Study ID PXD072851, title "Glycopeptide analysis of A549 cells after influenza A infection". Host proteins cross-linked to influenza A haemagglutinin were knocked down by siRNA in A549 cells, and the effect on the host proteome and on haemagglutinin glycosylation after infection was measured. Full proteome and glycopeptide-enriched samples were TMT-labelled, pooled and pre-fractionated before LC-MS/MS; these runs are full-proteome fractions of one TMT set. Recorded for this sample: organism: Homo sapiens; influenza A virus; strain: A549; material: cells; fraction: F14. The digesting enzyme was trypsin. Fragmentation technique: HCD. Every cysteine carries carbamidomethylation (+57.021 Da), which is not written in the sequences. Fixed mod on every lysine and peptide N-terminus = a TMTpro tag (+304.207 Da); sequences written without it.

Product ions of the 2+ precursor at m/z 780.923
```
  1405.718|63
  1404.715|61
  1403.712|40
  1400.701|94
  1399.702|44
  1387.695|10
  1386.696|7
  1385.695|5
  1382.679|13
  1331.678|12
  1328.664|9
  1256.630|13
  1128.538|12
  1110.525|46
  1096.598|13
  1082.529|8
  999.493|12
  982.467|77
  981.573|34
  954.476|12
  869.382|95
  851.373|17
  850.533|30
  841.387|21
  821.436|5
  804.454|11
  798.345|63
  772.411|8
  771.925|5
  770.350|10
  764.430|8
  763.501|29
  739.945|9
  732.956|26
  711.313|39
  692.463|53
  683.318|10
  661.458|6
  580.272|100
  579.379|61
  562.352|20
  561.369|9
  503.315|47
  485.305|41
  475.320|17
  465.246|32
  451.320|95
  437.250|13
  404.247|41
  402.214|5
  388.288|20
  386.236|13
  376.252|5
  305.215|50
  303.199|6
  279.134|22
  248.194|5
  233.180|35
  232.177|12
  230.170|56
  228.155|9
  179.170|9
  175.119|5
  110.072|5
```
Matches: {"CDMSALQK": 0.99}
Chemical formula: C53[13C]14H115N13[15N]4O20S2 | Matched intensity: 54% | Bonds covered: 7 of 7 | Protein match: SWI/SNF-related matrix-associated actin-dependent regulator of chromatin subfamily A member 2 (SMARCA2, P51531) | Organism: Homo sapiens | Neutral mass: 1559.831 Da
Labelled peaks:
* 451.320 = y1
* 579.379 = y2
* 692.463 = y3
* 763.501 = y4
* 850.533 = y5
* 981.573 = y6
* 1096.598 = y7
* 465.246 = b1
* 580.272 = b2
* 711.313 = b3
* 798.345 = b4
* 869.382 = b5
* 982.467 = b6
* 1110.525 = b7
* 561.369 = y2-H2O
* 562.352 = y2-NH3
* 851.373 = b5-H2O
* 437.250 = a1
* 683.318 = a3
* 770.350 = a4
* 841.387 = a5
* 954.476 = a6
* 1082.529 = a7
* 772.411 = parent-NH3++
* 305.215 = intact tag